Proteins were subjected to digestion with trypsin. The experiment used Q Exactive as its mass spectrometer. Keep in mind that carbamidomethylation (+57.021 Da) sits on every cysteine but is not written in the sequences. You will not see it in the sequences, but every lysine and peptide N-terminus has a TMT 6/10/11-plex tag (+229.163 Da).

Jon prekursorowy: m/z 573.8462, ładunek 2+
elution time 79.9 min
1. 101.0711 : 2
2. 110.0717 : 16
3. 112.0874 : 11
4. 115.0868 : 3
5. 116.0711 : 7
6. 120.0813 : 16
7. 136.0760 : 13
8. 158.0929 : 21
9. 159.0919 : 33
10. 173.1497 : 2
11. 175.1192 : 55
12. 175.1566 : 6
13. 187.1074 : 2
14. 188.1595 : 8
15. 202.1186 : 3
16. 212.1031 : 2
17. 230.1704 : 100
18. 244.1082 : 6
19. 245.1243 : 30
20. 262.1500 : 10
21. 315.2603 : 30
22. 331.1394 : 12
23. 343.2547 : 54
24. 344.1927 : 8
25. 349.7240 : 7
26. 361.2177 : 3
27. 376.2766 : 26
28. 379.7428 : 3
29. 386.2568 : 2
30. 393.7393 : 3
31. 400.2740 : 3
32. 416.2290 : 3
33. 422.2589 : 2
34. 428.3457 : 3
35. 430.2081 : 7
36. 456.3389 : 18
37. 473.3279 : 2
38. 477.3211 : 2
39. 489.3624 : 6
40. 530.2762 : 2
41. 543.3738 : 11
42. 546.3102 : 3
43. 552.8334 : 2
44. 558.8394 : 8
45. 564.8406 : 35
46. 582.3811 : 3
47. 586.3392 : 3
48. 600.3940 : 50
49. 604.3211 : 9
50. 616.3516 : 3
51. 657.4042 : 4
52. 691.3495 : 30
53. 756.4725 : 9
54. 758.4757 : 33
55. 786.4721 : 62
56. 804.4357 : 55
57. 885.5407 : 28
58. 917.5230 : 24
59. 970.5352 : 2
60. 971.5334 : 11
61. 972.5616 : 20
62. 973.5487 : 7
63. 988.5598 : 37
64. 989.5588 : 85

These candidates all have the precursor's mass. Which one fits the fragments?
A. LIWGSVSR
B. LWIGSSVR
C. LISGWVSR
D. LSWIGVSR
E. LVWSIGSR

Option: C; peptide: LISGWVSR. Ion types: b and y; matched: 10 for A, 6 for B, 13 for C, 8 for D and 6 for E.

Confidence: 99%
Assigned peaks: R-17 immonium = 112.0874 | y1-17 = 158.0929 | W immonium = 159.0919 | y1 = 175.1192 | int(VS) = 187.1074 | cleaved tag = 230.1704 | int(GW) = 244.1082 | y2-17 = 245.1243 | y2 = 262.1500 | a1 = 315.2603 | int(SGW) = 331.1394 | b1 = 343.2547 | y3-17 = 344.1927 | y3 = 361.2177 | a2 = 428.3457 | int(SGWV) = 430.2081 | b2 = 456.3389 | y4-17 = 530.2762 | b3 = 543.3738 | precursor-18^2 = 564.8406 | b4-18 = 582.3811 | b4 = 600.3940 | y5 = 604.3211 | y6 = 691.3495 | a5 = 758.4757 | b5 = 786.4721 | y7 = 804.4357 | b6 = 885.5407 | b7 = 972.5616